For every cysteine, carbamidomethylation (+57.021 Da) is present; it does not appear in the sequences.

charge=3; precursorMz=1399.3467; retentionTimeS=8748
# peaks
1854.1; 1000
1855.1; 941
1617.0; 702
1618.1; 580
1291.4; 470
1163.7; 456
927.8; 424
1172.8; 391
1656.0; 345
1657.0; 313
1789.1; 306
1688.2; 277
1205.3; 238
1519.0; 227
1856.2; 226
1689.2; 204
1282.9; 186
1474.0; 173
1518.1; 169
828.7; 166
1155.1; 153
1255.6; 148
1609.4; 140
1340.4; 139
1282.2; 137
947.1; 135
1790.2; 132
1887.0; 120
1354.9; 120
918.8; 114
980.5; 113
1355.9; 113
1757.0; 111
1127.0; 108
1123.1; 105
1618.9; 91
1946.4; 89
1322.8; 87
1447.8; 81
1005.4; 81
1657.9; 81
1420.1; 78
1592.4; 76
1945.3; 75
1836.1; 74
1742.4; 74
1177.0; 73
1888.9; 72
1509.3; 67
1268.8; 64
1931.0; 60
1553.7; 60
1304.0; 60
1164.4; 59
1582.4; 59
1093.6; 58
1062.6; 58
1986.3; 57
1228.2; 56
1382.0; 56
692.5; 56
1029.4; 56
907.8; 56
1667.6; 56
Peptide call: NIVTEYQDALRDVVATGVQNGVPTPGFSSSINYYDSYR
Conf.: fairly high, 90%
Runners-up: nothing close
Elemental formula: C185H279N49O63
Matched intensity: 55%
Bonds covered: 13 of 37
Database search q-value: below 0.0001
From protein: 6-phosphogluconate dehydrogenase, decarboxylating (gnd, Q931R3)
Position in protein: 394-431
Taxon: Staphylococcus aureus
Fragment ions: a(6) = 692.5 | y(14)^2 = 828.7 | y(16)^2 = 927.8 | y(7) = 980.5 | y(19)^2 = 1062.6 | y(8) = 1093.6 | b(11) = 1304.0 | y(25)^2 = 1340.4 | y(11) = 1354.9 | y(11) isotope = 1355.9 | b(14) = 1617.0 | b(14) isotope = 1618.1 | y(14) = 1656.0 | y(14) isotope = 1657.0 | b(15) = 1688.2 | b(15) isotope = 1689.2 | y(15) = 1757.0 | b(16) = 1789.1 | b(16) isotope = 1790.2 | y(16)-H2O = 1836.1 | y(16) = 1854.1 | y(16) isotope = 1855.1 | b(18) = 1945.3 | b(18) isotope = 1946.4

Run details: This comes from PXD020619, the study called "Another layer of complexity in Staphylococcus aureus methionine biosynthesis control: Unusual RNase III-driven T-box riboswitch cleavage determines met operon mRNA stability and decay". Source species: Staphylococcus aureus subsp. aureus str. Newman. Conditions of this sample: strain: Newman; material: cells; medium: chemically defined medium without methionine; treatment: methionine addition after methionine deprivation; dose: 10 mM methionine; time: 60 min after methionine addition; method: Orbitrap Elite, label-free. Cleaved with trypsin. Fragmentation was carried out by CID. Fragments were measured at unit resolution, so match them within 0.5 m/z.